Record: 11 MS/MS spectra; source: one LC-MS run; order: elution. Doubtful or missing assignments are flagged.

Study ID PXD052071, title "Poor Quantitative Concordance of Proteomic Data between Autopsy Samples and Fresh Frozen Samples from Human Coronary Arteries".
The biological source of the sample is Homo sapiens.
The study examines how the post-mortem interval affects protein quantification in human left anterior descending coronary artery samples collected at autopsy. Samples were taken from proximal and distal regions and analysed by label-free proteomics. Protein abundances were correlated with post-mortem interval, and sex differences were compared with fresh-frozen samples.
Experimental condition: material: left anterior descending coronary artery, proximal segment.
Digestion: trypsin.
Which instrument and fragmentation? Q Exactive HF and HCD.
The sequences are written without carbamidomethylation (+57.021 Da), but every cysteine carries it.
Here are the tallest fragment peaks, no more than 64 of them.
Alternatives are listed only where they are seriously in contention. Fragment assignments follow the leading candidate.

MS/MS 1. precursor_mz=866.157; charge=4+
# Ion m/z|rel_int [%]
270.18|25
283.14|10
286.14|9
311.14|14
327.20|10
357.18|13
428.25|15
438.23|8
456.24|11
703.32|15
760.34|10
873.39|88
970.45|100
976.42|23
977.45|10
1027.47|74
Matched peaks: y7 703.32, y8 760.34, y9 873.39, y10 970.45, y11 1027.47, b3 270.18, b4 327.20, b5 456.24, b5-H2O 438.23, a5 428.25, internal GPQ 283.14, internal VGE 286.14
Potential peptides:
  GLVGEP(ox)GPAGSKGESGNKGEP(ox)GSAGPQGPP(ox)GPSGEEGK, 0.30
Observed mass: 3460.599 Da

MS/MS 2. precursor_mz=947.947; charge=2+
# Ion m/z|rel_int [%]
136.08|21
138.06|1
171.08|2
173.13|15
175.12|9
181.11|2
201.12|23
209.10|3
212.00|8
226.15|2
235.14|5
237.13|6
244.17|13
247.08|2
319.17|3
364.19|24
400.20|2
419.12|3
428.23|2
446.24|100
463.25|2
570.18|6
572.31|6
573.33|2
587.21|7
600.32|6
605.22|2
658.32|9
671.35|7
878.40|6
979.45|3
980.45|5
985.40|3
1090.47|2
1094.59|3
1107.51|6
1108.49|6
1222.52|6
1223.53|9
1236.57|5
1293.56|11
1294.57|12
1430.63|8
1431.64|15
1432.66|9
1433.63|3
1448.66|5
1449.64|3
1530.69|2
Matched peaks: y1 175.12, y4 446.24, y6 658.32, y8 878.40, y9 979.45, y10 1107.51, y12 1293.56, y13 1430.63, b2 201.12, b3 364.19, b4 463.25, b5 600.32, b6 671.35, y4-H2O 428.23, y10-NH3 1090.47, a2 173.13, internal HA-CO 181.11, internal HA 209.10, internal VH 237.13, internal YVH 400.20, immonium Y 136.08, y9 13C 980.45, y12 13C 1294.57, y13 13C 1431.64
Potential peptides:
  TVYVHAN(deam)QTGYPDPSSR with an M+2 precursor, 0.75
  TVYVHANQ(deam)TGYPDPSSR with an M+2 precursor, 0.10
Protein match: Aggrecan core protein (ACAN, P16112); Location: 327-343; Observed mass: 1893.879 Da (M+2 peak)

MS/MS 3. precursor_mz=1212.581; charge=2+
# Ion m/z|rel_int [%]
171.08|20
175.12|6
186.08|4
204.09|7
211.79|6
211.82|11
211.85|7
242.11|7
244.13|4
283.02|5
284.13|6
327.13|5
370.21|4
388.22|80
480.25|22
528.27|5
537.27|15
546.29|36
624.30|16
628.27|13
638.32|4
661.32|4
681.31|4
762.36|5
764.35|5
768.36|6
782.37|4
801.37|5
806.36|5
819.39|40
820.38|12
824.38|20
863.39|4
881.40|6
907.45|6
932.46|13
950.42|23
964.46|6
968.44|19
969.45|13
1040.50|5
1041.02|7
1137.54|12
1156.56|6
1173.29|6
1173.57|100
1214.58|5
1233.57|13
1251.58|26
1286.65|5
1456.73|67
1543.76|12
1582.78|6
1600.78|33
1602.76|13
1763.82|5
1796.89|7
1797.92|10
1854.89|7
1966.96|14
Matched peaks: y4 388.22, y6 546.29, y7 661.32, y8 762.36, y9 819.39, y10 932.46, y13 1173.57, y14 1286.65, y16 1456.73, y17 1543.76, y18 1600.78, y20 1796.89, y22 1966.96, y23^2 1040.50, b9 824.38, b10 881.40, b11 968.44, b14 1251.58, b20 1763.82, y4-H2O 370.21, y6-H2O 528.27, y9-H2O 801.37, y13-NH3 1156.56, y18-H2O 1582.78, b4-H2O 327.13, b9-H2O 806.36, b10-H2O 863.39, b11-H2O 950.42, b14-H2O 1233.57, internal GP(ox) 171.08, internal P(ox)GA 242.11, internal VGS 244.13, internal GP(ox)P(ox) 284.13, internal P(ox)P(ox)GPV 480.25, internal P(ox)P(ox)GPVG 537.27
Potential peptides:
  GETGP(ox)P(ox)GPVGSP(ox)GLP(ox)GAIGTDGTP(ox)GAK, 0.70
Observed mass: 2423.147 Da

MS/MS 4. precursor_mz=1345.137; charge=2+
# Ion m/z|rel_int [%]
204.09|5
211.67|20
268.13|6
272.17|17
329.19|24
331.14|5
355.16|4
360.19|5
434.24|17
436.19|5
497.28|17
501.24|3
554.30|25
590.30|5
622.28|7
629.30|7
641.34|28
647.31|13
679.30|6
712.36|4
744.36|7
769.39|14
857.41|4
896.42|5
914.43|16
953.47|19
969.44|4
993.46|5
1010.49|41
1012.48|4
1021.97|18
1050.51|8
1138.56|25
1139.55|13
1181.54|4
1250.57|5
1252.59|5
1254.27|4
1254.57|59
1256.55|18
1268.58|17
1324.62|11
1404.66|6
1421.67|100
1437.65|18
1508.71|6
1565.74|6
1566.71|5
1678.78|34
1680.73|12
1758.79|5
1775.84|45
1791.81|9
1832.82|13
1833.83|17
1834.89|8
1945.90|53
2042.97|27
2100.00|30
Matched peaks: y2 272.17, y3 329.19, y5 497.28, y6 554.30, y7 641.34, y8 712.36, y9 769.39, y11 953.47, y12 1010.49, y13 1138.56, y15 1324.62, y16 1421.67, y17 1508.71, y18 1565.74, y19 1678.78, y20 1775.84, y21 1832.82, y22 1945.90, y23 2042.97, y23^2 1021.97, y24 2100.00, y24^2 1050.51, b6 590.30, b7 647.31, b8 744.36, b9 857.41, b10 914.43, b13 1181.54, b14 1268.58, b20 1833.83, y12-NH3 993.46, y20-NH3 1758.79, b4-H2O 331.14, b7-H2O 629.30, b10-H2O 896.42, b14-H2O 1250.57, b16-H2O 1404.66, internal GPP(ox) 268.13
Potential peptides:
  GFSGLQGPP(ox)GPP(ox)GSPGEQGPSGASGPAGPR, 0.90
Calculated mass: 2688.2528 Da; Protein match: Collagen alpha-1(I) chain (COL1A1, P02452); Location: 1112-1141; Observed mass: 2688.259 Da

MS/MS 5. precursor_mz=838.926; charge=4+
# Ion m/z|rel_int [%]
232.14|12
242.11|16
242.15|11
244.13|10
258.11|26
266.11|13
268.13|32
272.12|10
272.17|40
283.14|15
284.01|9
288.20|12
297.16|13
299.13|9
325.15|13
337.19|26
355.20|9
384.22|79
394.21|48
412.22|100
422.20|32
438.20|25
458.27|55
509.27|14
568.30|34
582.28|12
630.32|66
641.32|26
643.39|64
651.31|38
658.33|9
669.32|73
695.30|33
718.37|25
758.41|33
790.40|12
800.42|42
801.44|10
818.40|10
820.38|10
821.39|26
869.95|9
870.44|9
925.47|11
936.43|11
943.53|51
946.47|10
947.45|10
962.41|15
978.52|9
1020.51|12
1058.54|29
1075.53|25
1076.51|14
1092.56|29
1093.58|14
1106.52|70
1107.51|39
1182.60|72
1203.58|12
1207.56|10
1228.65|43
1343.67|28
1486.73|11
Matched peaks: y2 288.20, y4 458.27, y6 643.39, y7 758.41, y9 943.53, y10 1058.54, y12 1228.65, y13 1343.67, y18^2 869.95, b3 242.11, b4 299.13, b5 412.22, b7 582.28, b8 669.32, b11 936.43, b13 1106.52, b14 1203.58, b17 1486.73, y19-NH3^2 925.47, b5-H2O 394.21, b8-H2O 651.31, b10-H2O 821.39, a5 384.22, a8 641.32, internal IQ 242.15, internal KD 244.13, internal P(ox)GS 258.11, internal P(ox)GP 268.13, internal QGP 283.14, internal GPP(ox)G 325.15, internal PSGL 355.20, internal P(ox)GPP(ox)G 438.20, internal PP(ox)GIQ 509.27
Potential peptides:
  GPSGLP(ox)GSP(ox)GPP(ox)GPP(ox)GIQGPAGLDGLDGKDGKP(ox)GLR, 0.55
Observed mass: 3351.675 Da

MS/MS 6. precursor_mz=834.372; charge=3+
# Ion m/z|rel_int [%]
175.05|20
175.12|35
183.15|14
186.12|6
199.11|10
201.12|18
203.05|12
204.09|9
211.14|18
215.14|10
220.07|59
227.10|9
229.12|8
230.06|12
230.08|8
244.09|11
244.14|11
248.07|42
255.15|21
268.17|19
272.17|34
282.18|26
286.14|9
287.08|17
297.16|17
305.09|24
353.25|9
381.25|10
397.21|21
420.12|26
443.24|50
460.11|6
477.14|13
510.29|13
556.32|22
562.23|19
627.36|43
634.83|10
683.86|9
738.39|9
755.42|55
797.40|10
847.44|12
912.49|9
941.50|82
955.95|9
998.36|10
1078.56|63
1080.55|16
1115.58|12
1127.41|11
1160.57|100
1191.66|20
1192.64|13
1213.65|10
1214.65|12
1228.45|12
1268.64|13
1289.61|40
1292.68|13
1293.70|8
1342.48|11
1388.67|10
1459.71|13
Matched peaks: y1 175.12, y2 272.17, y4 443.24, y5 556.32, y6 627.36, y7 755.42, y8 941.50, y9 1078.56, b2 248.07, b3 305.09, b4 420.12, b5 477.14, y2-NH3 255.15, y7-NH3 738.39, b2-H2O 230.06, b3-H2O 287.08, a2 220.07, internal LD-CO 201.12, internal TL 215.14, internal LD 229.12, internal GDG 230.08, internal N(deam)Q 244.09, internal DGL 286.14
Potential peptides:
  CSGDGLDSDGN(deam)QTLHWQAIGNPR with an M+2 precursor, 0.65
  CSGDGLDSDGNQ(deam)TLHWQAIGNPR with an M+2 precursor, 0.15
  CSGDGLDSDGNQTLHWQAIGNPR with an M+3 precursor, 0.05
Protein match: Somatomedin-B and thrombospondin type-1 domain-containing protein (SBSPON, Q8IVN8); Location: 217-239; Observed mass: 2500.094 Da (M+2 peak)

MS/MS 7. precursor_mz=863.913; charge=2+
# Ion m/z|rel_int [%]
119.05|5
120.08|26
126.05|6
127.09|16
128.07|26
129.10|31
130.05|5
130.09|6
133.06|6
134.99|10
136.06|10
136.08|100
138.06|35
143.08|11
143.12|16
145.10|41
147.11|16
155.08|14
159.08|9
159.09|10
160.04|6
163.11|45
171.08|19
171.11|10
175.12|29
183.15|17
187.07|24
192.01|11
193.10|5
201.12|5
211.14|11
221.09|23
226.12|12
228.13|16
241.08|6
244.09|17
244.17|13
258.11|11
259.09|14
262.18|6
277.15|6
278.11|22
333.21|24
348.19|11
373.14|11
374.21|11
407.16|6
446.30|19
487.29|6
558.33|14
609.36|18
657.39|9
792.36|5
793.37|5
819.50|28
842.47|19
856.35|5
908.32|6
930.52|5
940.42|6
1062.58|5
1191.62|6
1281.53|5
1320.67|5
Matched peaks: no assignments
Potential peptides: unknown
Observed mass: 1725.811 Da

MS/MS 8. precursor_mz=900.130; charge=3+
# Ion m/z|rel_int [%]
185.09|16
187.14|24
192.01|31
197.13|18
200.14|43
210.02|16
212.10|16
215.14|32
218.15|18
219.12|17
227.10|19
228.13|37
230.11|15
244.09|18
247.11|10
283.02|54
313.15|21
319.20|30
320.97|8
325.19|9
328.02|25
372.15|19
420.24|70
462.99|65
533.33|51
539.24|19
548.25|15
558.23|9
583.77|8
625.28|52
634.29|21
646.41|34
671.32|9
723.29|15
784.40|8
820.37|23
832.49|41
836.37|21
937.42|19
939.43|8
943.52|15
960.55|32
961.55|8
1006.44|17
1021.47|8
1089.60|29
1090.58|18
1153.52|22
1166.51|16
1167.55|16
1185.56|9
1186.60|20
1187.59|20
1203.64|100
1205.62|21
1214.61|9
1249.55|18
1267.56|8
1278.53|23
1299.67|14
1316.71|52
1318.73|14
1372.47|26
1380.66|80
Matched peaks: y2 218.15, y3 319.20, y4 420.24, y5 533.33, y6 646.41, y7 832.49, y8 960.55, y9 1089.60, y10 1203.64, y11 1316.71, b2 247.11, b6 723.29, b7 836.37, b8 937.42, b10^2 548.25, b11 1166.51, b11^2 583.77, b12 1267.56, b12^2 634.29, b13 1380.66, y2-H2O 200.14, y8-NH3 943.52, y10-NH3 1186.60, y11-NH3 1299.67, b4-H2O^2 227.10, b10-H2O^2 539.24, b12-H2O 1249.55, b12-H2O^2 625.28, a2 219.12, internal LT-CO 187.14, internal LT-H2O 197.13, internal TGA-H2O 212.10, internal LT 215.14, internal IN 228.13, internal TGA 230.11, internal NE 244.09, internal NEQ 372.15, internal NEQW 558.23
Potential peptides:
  M(ox)VSHHN(deam)LTTGATLINEQWLLTTAK with an M+2 precursor, 0.90
Calculated mass: 2695.3640 Da; Observed mass: 2697.368 Da (M+2 peak)

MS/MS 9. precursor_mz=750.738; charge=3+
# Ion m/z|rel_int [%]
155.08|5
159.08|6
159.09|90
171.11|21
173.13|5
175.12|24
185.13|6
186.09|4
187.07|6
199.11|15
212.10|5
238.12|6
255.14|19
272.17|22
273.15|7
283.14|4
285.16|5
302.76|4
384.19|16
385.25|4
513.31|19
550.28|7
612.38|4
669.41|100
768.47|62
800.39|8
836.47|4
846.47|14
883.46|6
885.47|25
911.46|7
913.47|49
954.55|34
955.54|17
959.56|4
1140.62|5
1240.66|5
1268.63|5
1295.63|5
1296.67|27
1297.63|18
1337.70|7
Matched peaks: y1 175.12, y2 272.17, y3 385.25, y4 513.31, y5 612.38, y6 669.41, y7 768.47, y8 954.55, y11 1240.66, b7 911.46, y2-NH3 255.14, internal TG 159.08, internal PT-CO 171.11, internal GQ 186.09, internal PT 199.11, internal GVQ 285.16, internal PTGQ 384.19, immonium W 159.09
Potential peptides:
  YRLN(deam)YSLPTGQWVGVQLPR with an M+2 precursor, 0.85
Calculated mass: 2247.1800 Da; Protein match: Tenascin (TNC, P24821); Location: 1015-1033; Observed mass: 2249.192 Da (M+2 peak)

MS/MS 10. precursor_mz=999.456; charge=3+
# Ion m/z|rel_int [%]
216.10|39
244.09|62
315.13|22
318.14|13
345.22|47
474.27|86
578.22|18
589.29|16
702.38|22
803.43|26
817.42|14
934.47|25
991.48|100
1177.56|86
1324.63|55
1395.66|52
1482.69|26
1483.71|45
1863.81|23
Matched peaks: y3 345.22, y4 474.27, y5 589.29, y6 702.38, y7 803.43, y8 934.47, y9 991.48, y10 1177.56, y11 1324.63, y12 1395.66, y13 1482.69, internal N(deam)Q-CO 216.10, internal N(deam)Q 244.09, y13 13C 1483.71
Potential peptides:
  AIN(deam)QGNYGWQAGNHSAFWGMTLDEGIR with an M+2 precursor, 0.25
  AINQGN(deam)YGWQAGNHSAFWGMTLDEGIR with an M+2 precursor, 0.25
  AINQGNYGWQAGN(deam)HSAFWGMTLDEGIR with an M+2 precursor, 0.25
  AINQGNYGWQ(deam)AGNHSAFWGMTLDEGIR with an M+2 precursor, 0.05
Observed mass: 2995.346 Da (M+2 peak)

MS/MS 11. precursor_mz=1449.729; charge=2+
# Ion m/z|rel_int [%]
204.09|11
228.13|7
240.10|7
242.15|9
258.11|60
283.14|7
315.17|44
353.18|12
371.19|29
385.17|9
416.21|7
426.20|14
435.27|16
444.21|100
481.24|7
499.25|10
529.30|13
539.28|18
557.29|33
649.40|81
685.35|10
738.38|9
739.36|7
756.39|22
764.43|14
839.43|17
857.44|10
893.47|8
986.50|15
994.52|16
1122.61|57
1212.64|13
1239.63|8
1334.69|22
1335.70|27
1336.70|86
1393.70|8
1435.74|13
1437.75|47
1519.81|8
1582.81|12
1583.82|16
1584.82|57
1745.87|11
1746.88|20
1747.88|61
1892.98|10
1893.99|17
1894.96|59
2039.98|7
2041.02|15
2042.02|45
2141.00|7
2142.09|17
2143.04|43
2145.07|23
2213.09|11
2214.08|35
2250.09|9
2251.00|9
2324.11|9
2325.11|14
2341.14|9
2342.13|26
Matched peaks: y3 435.27, y5 649.40, y6 764.43, y7 893.47, y8 994.52, y9 1122.61, y11 1334.69, y12 1435.74, y13 1582.81, y14 1745.87, b3 315.17, b4 444.21, b5 557.29, b6 685.35, b7 756.39, b8 857.44, b4-H2O 426.20, b5-H2O 539.28, b7-H2O 738.38, b7-NH3 739.36, b8-H2O 839.43, b9-H2O 986.50, a4 416.21, a5 529.30, internal QEI-H2O 353.18, internal QEI 371.19, internal QEIQ 499.25, y11 13C 1335.70, y11 13C2 1336.70, y13 13C 1583.82, y13 13C2 1584.82, y14 13C 1746.88, y14 13C2 1747.88
Potential peptides:
  SVQEIQATFFYFTPN(deam)KTEDTIFLR with an M+2 precursor, 0.90
Calculated mass: 2895.4331 Da; Observed mass: 2897.443 Da (M+2 peak)